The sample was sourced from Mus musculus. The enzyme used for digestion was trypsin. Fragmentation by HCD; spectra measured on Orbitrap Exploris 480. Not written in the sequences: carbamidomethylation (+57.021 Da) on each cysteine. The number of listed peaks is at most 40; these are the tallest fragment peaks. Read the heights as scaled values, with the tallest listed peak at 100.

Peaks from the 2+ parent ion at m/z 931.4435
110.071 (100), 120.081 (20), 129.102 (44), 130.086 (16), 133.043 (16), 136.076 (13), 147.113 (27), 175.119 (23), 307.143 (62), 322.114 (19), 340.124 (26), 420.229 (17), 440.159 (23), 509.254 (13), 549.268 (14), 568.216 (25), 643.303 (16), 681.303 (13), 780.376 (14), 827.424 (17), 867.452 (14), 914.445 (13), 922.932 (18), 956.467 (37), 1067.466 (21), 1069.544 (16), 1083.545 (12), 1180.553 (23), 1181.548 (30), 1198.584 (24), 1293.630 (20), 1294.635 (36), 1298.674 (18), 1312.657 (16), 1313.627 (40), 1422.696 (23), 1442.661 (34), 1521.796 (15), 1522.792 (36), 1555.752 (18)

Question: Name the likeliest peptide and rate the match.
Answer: LRDEELAELEDELCK
ID confidence: 99%

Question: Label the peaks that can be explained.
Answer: 129.102 y1-H2O, 130.086 y1-NH3, 133.043 Imm-C(cam), 147.113 y1, 307.143 y2, 420.229 y3, 549.268 y4, 643.303 b5, 827.424 b7, 922.932 prec-NH3^2, 956.467 b8, 1069.544 b9, 1198.584 b10, 1313.627 b11, 1442.661 b12, 1555.752 b13

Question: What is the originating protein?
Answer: Tumor necrosis factor receptor type 1-associated DEATH domain protein (Tradd, Q3U0V2), residues 147 to 161.

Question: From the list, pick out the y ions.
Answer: y1, y2, y3 and y4.

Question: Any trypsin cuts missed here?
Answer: Cleavage did not occur after R2; the total is 1.